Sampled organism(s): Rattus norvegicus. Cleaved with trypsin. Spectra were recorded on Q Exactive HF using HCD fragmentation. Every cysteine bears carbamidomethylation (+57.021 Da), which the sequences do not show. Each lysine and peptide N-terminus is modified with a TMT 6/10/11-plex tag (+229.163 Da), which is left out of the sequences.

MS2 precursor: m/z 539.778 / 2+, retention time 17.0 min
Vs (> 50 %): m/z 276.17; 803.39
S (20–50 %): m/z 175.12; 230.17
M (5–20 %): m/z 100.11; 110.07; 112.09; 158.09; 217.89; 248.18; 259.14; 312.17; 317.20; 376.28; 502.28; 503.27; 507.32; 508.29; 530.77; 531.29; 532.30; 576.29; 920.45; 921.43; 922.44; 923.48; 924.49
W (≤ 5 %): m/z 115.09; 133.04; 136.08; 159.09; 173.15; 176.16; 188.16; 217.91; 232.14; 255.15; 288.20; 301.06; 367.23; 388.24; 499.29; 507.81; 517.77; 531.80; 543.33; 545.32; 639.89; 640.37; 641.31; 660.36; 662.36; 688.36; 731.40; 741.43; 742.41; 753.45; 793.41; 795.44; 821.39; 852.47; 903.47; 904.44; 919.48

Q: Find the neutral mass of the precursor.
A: 1077.541 Da = 2 × (m/z − 1.00728).

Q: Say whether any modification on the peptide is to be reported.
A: No, none to report.

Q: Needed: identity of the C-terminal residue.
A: R, arginine.

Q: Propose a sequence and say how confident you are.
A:
#1 SANWDTR (good)

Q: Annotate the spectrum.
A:
112.09  imm R-NH3
158.09  y1-NH3
159.09  imm W
175.12  y1
230.17  intact tag
259.14  y2-NH3
276.17  y2
317.20  b1
388.24  b2
502.28  b3
530.77  precursor-H2O++
660.36  a4
688.36  b4
803.39  b5
904.44  b6

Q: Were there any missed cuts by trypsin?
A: Missed sites: 0.

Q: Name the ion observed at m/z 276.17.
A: The ion at m/z 276.17 is y2, corresponding to the last 2 residues (TR), charge 1+.

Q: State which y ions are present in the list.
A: y1 and y2.